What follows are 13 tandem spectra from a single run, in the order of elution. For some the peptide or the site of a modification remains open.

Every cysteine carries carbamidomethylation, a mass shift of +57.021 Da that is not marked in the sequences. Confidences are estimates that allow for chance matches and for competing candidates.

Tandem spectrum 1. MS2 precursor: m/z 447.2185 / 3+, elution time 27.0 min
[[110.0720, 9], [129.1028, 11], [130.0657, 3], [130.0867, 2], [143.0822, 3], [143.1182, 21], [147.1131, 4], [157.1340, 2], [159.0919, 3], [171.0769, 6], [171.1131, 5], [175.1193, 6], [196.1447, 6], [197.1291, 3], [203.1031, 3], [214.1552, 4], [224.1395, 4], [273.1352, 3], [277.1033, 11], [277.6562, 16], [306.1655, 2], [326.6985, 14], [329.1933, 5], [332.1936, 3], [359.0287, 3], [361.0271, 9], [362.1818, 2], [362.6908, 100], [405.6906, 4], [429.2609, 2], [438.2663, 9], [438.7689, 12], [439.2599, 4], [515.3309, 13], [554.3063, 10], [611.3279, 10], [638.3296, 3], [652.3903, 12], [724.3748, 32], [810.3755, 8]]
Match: NWTKPEHDGGAK (confidence 70%)
Fragment assignments: 110.0720 is Imm-H, 129.1028 is y1-H2O, 130.0867 is y1-NH3, 147.1131 is y1, 159.0919 is Imm-W, 273.1352 is a2, 332.1936 is y4, 405.6906 is y8++, 810.3755 is y8

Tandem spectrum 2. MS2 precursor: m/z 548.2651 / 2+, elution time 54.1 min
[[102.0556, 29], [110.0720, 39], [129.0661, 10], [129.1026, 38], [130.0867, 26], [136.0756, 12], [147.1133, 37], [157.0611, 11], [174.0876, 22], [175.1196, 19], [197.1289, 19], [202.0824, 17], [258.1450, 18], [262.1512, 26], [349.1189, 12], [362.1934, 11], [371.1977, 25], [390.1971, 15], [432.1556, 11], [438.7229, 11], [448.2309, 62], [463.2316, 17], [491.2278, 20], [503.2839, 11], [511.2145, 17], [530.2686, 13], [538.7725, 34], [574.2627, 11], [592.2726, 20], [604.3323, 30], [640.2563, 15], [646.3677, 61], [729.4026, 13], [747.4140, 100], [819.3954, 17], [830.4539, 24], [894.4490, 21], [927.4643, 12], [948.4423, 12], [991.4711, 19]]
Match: NSM[+15.9949]TVVWSR (confidence 99%)
Molecular formula: C46H74N14O15S | Monoisotopic mass: 1094.5179 Da | Intensity explained: 44% | Species: Homo sapiens | Residues the ladder does not order: N1-S2
Fragment assignments: 174.0876 is a2, 175.1196 is y1, 202.0824 is b2, 262.1512 is y2, 349.1189 is b3, 432.1556 is b4-H2O, 438.7229 is y7-H2O++, 448.2309 is y3, 530.2686 is y4-NH3, 646.3677 is y5, 729.4026 is y6-H2O, 747.4140 is y6, 830.4539 is y7-CH4SO, 894.4490 is y7

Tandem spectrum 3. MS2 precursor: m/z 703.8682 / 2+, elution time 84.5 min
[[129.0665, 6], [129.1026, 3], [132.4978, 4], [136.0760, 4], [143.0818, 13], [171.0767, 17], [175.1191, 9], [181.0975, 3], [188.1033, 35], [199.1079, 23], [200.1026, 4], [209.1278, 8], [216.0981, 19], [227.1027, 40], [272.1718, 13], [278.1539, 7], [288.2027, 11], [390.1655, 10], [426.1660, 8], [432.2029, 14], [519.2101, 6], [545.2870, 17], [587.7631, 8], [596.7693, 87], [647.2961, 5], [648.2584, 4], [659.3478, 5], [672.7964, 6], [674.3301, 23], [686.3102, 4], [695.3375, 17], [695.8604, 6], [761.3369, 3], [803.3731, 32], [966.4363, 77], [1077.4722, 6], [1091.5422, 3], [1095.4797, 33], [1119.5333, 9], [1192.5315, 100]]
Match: not identified

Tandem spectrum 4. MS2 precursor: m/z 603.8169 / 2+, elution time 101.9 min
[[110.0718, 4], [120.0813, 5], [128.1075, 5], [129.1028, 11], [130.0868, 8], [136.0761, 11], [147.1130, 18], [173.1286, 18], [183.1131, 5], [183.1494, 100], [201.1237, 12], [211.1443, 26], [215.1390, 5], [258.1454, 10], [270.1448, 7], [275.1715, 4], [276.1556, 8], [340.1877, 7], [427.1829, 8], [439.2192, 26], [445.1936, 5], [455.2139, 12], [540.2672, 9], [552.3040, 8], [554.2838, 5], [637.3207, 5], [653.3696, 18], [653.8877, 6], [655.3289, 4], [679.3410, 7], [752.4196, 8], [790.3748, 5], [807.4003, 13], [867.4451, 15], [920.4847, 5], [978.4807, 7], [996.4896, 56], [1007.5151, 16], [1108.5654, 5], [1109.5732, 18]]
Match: PIEDVTIYEK (confidence 99%)
Molecular formula: C55H87N11O19 | Monoisotopic mass: 1205.6180 Da | Intensity explained: 78% | Species: Homo sapiens | Residues the ladder does not order: none
Fragment assignments: 129.1028 is y1-H2O, 130.0868 is y1-NH3, 136.0761 is Imm-Y, 147.1130 is y1, 173.1286 is internal VT-CO, 183.1131 is internal VT-H2O, 183.1494 is a2, 201.1237 is internal VT, 211.1443 is b2, 215.1390 is internal TI, 258.1454 is y2-H2O, 276.1556 is y2, 340.1877 is b3, 439.2192 is y3, 445.1936 is internal EDVT, 455.2139 is b4, 552.3040 is y4, 554.2838 is b5, 637.3207 is b6-H2O, 655.3289 is b6, 752.4196 is y6, 867.4451 is y7, 978.4807 is y8-H2O, 996.4896 is y8, 1109.5732 is y9

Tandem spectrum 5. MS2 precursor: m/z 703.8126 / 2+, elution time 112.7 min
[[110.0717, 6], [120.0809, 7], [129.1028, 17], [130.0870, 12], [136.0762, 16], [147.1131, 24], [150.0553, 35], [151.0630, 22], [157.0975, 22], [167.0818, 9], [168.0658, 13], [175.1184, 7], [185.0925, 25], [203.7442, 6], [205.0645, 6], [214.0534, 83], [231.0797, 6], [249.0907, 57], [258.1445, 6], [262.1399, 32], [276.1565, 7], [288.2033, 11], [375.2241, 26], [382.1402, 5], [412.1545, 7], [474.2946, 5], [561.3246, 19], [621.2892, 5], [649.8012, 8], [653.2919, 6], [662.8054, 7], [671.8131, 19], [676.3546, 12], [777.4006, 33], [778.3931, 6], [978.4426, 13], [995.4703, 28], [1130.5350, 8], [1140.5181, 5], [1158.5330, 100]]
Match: TM[+15.9949]YW[+31.9898]TDSVLDK (confidence 90%)
Molecular formula: C61H91N13O23S | Monoisotopic mass: 1405.6071 Da | Intensity explained: 64% | Species: Homo sapiens | Residues the ladder does not order: none
Fragment assignments: 129.1028 is y1-H2O, 130.0870 is y1-NH3, 136.0762 is Imm-Y, 147.1131 is y1, 185.0925 is b2-CH4SO, 231.0797 is b2-H2O, 249.0907 is b2, 262.1399 is y2, 375.2241 is y3, 382.1402 is internal YW[+31.9898], 412.1545 is b3, 474.2946 is y4, 561.3246 is y5, 621.2892 is y10-CH4SO++, 653.2919 is y10++, 671.8131 is precursor-CH4SO++, 676.3546 is y6, 777.4006 is y7, 978.4426 is y8-NH3, 995.4703 is y8, 1140.5181 is y9-H2O, 1158.5330 is y9

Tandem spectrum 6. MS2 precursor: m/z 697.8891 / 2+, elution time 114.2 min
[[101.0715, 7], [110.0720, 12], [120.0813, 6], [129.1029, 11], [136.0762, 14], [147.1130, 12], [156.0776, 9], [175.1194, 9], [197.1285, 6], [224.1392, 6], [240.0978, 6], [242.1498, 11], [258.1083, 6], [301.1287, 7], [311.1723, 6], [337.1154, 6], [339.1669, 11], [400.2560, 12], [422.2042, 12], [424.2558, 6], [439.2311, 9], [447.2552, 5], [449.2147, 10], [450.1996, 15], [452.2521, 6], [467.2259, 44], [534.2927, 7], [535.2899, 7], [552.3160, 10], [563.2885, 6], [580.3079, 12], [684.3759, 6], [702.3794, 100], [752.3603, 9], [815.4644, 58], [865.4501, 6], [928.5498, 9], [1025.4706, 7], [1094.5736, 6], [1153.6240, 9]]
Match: GALQN[-17.0265]IIPASTGAAK (confidence 45%) / GALQ[-17.0265]NIIPASTGAAK (confidence 25%)
The fragments leave the site open.
Fragment assignments (first sequence): 101.0715 is a2, 129.1029 is y1-H2O, 147.1130 is y1, 224.1392 is b3-H2O, 242.1498 is b3, 339.1669 is internal LQN[-17.0265], 439.2311 is a5, 447.2552 is y5, 449.2147 is b5-H2O, 450.1996 is b5-NH3, 452.2521 is internal LQN[-17.0265]I, 467.2259 is b5, 534.2927 is y6, 552.3160 is a6, 563.2885 is b6-NH3, 580.3079 is b6, 702.3794 is y8, 815.4644 is y9, 928.5498 is y10, 1153.6240 is y12

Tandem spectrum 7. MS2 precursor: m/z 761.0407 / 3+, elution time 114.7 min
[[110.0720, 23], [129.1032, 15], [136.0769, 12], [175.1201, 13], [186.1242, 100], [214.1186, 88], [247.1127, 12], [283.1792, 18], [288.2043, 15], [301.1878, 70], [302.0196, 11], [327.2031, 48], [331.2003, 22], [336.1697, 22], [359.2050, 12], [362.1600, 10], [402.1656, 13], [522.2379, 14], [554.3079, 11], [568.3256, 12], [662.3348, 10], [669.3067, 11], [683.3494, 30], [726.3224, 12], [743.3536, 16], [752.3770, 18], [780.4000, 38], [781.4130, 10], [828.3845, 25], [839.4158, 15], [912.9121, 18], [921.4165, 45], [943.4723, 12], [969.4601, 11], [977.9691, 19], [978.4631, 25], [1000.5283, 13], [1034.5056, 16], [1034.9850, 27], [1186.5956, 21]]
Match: NVIIWGN[+0.9840]HSSTQYPDVNHAK (confidence 65%) / NVIIWGNHSSTQ[+0.9840]YPDVNHAK (confidence 20%)
The fragments leave the site open.
Species: Homo sapiens
Fragment assignments (first sequence): 110.0720 is Imm-H, 129.1032 is y1-H2O, 136.0769 is Imm-Y, 186.1242 is a2, 214.1186 is b2, 327.2031 is b3, 568.3256 is y5, 683.3494 is y6, 780.4000 is y7, 828.3845 is y15++, 912.9121 is y16-NH3++, 921.4165 is y16++, 943.4723 is y8, 969.4601 is y17-NH3++, 977.9691 is y17++, 978.4631 is y17++ iso1, 1034.5056 is y18++

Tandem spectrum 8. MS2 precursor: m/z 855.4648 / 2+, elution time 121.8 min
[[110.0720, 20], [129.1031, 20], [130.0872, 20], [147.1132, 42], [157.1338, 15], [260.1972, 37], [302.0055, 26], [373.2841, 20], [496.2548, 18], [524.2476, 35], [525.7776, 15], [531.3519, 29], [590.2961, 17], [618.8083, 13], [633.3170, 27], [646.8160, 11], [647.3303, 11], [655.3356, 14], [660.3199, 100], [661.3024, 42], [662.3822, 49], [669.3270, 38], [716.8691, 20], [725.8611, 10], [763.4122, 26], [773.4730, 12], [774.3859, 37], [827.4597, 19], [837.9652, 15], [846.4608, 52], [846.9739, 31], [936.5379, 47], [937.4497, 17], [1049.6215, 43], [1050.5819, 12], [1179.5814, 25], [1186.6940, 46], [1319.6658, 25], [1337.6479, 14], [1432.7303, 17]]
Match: ALSDHHIYLEGTLLK (confidence 99%)
Molecular formula: C78H124N20O23 | Monoisotopic mass: 1708.9148 Da | Intensity explained: 82% | Species: Homo sapiens | Residues the ladder does not order: A1-L2, S3-D4
Fragment assignments: 110.0720 is Imm-H, 129.1031 is y1-H2O, 130.0872 is y1-NH3, 147.1132 is y1, 157.1338 is a2, 260.1972 is y2, 373.2841 is y3, 496.2548 is a5, 524.2476 is b5, 525.7776 is b9++, 531.3519 is y5, 590.2961 is b10++, 618.8083 is b11++, 660.3199 is b12-H2O++, 661.3024 is b6, 662.3822 is y11++, 669.3270 is b12++, 716.8691 is b13-H2O++, 725.8611 is b13++, 763.4122 is y13++, 773.4730 is y7, 774.3859 is b7, 846.4608 is precursor-H2O++, 936.5379 is y8, 937.4497 is b8, 1049.6215 is y9, 1179.5814 is b10, 1186.6940 is y10, 1337.6479 is b12, 1432.7303 is b13-H2O

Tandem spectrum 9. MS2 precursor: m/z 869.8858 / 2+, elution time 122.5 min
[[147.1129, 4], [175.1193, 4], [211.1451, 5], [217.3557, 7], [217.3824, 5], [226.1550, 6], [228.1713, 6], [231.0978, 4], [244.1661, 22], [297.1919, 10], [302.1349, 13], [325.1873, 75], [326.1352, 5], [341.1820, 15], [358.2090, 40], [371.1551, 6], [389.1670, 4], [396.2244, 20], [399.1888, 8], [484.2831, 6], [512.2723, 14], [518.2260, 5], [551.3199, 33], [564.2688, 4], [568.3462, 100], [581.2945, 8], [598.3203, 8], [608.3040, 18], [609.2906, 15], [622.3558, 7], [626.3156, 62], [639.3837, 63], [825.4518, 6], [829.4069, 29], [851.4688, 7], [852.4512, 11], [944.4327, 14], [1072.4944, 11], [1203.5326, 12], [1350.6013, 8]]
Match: TGTEFMQDPDEEALR (confidence 90%)
Molecular formula: C72H111N19O29S | Monoisotopic mass: 1737.7516 Da | Intensity explained: 13% | Species: Homo sapiens | Residues the ladder does not order: T1-E4, P9-L14
Fragment assignments: 175.1193 is y1, 371.1551 is b4-H2O, 389.1670 is b4, 518.2260 is b5-H2O, 829.4069 is y7, 944.4327 is y8, 1072.4944 is y9, 1203.5326 is y10, 1350.6013 is y11

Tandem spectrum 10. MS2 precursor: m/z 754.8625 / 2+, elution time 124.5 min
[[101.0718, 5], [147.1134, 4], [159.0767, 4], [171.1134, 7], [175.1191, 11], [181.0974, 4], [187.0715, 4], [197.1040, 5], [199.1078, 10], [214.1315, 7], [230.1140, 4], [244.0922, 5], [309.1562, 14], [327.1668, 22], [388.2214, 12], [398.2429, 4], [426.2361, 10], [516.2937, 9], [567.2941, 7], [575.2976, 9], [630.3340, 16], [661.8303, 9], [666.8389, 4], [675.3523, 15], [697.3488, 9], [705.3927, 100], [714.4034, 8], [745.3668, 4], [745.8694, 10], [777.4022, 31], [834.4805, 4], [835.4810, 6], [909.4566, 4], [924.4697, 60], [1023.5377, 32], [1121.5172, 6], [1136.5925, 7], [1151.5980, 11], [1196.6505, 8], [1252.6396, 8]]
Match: DAGEGGLSLAVEGPSK with a sodium ion in place of a proton (+21.982 Da); the site is not settled (confidence 40%)
Fragment assignments: 147.1134 is y1, 159.0767 is a2, 187.0715 is b2, 244.0922 is b3, 388.2214 is y4, 661.8303 is y14++, 697.3488 is y15++, 745.8694 is precursor-H2O++, 909.4566 is y9, 1121.5172 is b12, 1136.5925 is y12

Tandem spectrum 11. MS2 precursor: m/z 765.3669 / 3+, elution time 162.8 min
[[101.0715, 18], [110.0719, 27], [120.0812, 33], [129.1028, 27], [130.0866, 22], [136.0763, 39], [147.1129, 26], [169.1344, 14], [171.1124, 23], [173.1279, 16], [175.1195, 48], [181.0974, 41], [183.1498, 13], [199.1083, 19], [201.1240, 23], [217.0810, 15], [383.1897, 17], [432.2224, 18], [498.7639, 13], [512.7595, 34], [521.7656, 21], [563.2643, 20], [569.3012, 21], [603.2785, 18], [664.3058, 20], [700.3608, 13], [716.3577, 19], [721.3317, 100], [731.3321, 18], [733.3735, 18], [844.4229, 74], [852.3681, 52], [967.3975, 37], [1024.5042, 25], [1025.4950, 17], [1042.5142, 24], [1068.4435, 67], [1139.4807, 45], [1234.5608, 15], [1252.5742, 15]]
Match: IPS[+27.9949]AVGYQPTLATDMGTMQER (confidence 65%) / [+27.9949]-IPSAVGYQPTLATDMGTMQER (confidence 15%)
The fragments leave the site open.
Fragment assignments (first sequence): 101.0715 is Imm-Q, 136.0763 is Imm-Y, 171.1124 is internal AV, 175.1195 is y1, 181.0974 is internal PT-H2O, 183.1498 is a2, 199.1083 is internal PT, 217.0810 is internal TD, 383.1897 is internal PS[+27.9949]AV, 432.2224 is y3, 563.2643 is y4, 603.2785 is internal PS[+27.9949]AVGY, 664.3058 is y5, 716.3577 is b7, 721.3317 is y6, 844.4229 is b8, 852.3681 is y7, 967.3975 is y8, 1024.5042 is b10-H2O, 1025.4950 is b10-NH3, 1042.5142 is b10, 1068.4435 is y9, 1139.4807 is y10, 1234.5608 is y11-H2O, 1252.5742 is y11

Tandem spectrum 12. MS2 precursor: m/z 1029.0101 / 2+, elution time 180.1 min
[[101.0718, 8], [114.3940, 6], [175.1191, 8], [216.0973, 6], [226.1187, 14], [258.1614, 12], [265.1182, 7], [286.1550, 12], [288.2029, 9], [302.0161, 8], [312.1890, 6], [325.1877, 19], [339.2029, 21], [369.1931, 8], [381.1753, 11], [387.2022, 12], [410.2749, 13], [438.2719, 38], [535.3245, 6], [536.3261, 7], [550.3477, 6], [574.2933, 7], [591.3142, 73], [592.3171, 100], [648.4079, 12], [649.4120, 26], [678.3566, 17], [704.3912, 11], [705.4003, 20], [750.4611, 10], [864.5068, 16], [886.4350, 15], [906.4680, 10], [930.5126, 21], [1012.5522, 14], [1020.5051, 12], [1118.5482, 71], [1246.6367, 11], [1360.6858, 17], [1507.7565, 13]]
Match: WVTYFNKPDIDAW[+3.9949]ELR (confidence 85%)
Molecular formula: C97H137N23O27 | Monoisotopic mass: 2056.0054 Da | Intensity explained: 32% | Species: Homo sapiens | Residues the ladder does not order: W1-V2, P8-D9, I10-D11, A12-E14
Fragment assignments: 175.1191 is y1, 258.1614 is a2, 286.1550 is b2, 288.2029 is y2, 369.1931 is b3-H2O, 387.2022 is b3, 678.3566 is y5, 886.4350 is y14++, 906.4680 is y7, 1020.5051 is precursor-NH3++, 1118.5482 is y9, 1246.6367 is y10, 1360.6858 is y11, 1507.7565 is y12

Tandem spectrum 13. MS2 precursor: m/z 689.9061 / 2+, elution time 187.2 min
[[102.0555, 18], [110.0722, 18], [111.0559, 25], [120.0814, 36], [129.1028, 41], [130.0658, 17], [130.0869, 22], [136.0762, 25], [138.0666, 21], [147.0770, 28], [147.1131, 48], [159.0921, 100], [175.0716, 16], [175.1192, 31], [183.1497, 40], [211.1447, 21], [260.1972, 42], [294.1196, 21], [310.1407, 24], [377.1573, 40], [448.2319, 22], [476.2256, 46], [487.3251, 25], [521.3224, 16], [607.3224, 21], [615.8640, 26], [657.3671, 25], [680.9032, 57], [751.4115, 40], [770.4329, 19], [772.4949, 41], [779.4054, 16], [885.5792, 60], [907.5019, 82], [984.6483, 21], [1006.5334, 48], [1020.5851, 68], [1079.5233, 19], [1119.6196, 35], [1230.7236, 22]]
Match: [+27.9949]-HGATVLTALGGILK (confidence 60%) / HGAT[+27.9949]VLTALGGILK (confidence 5%)
The fragments leave the site open.
Fragment assignments (first sequence): 110.0722 is Imm-H, 129.1028 is y1-H2O, 130.0869 is y1-NH3, 138.0666 is a1, 147.1131 is y1, 260.1972 is y2, 294.1196 is b3, 377.1573 is b4-H2O, 476.2256 is b5-H2O, 487.3251 is y5, 607.3224 is b6, 680.9032 is precursor-H2O++, 751.4115 is a8, 772.4949 is y8, 779.4054 is b8, 885.5792 is y9, 984.6483 is y10, 1006.5334 is b11, 1119.6196 is b12

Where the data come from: Sample source (organism): Homo sapiens. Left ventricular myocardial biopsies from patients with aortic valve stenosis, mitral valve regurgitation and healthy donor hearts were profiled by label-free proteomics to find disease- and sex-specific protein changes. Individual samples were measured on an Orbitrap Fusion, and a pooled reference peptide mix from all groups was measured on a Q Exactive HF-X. SDS lysis, bead homogenisation, SP3 clean-up, trypsin/LysC digestion, StageTips; pooled peptide reference; nanoLC C18 200-min gradient; Q Exactive HF-X Top20 DDA (reference) or Orbitrap Fusion (individual samples); label-free. Recorded for this sample: run type: pooled QC; method: Q Exactive HF-X, label-free data-dependent acquisition, unfractionated. Enzymatic digestion was performed using trypsin. Fragmentation method: HCD.